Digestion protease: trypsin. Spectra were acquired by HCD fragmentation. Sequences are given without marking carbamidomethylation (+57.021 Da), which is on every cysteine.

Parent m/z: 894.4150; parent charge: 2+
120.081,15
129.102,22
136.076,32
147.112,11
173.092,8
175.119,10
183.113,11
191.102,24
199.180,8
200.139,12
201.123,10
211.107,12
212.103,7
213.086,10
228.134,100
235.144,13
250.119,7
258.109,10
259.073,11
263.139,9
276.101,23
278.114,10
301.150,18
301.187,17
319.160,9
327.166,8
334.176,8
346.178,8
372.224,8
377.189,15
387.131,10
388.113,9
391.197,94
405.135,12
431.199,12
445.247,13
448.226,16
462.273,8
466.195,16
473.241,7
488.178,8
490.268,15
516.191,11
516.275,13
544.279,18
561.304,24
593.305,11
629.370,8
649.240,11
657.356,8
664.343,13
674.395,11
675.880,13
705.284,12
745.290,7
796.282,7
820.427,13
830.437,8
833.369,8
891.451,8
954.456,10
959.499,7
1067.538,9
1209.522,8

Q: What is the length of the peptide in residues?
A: 15 amino acid residues.

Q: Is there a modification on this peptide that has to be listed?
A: Yep: oxidation on M12.

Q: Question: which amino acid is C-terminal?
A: A = alanine.

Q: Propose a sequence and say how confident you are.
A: LNYVALDFEQEM(ox)QTA - 0.98

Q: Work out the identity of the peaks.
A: y(2) 191.102, y(3) 319.160, y(4) 466.195, b(2) 228.134, b(3) 391.197, b(4) 490.268, b(5) 561.304, b(6) 674.395, y(2)-H2O 173.092, y(3)-H2O 301.150, y(6)-H2O 705.284, y(10)-H2O 1209.522, b(2)-NH3 211.107, b(4)-NH3 473.241, b(5)-NH3 544.279, b(6)-NH3 657.356, a(2) 200.139, a(4) 462.273, int. YV-CO 235.144, int. NY-CO 250.119, int. EQ 258.109, int. YV 263.139, int. M(ox)Q 276.101, int. NY 278.114, int. YVA 334.176, imm F 120.081, imm Y 136.076

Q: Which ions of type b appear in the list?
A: b2, b3, b4, b5 and b6.

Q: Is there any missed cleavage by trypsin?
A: There are none.

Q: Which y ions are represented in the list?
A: y2, y3 and y4.

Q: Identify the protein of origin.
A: Actin (ACT, Q6UUX0), residues 217 to 231; the same sequence is also encoded elsewhere (other genes: 1).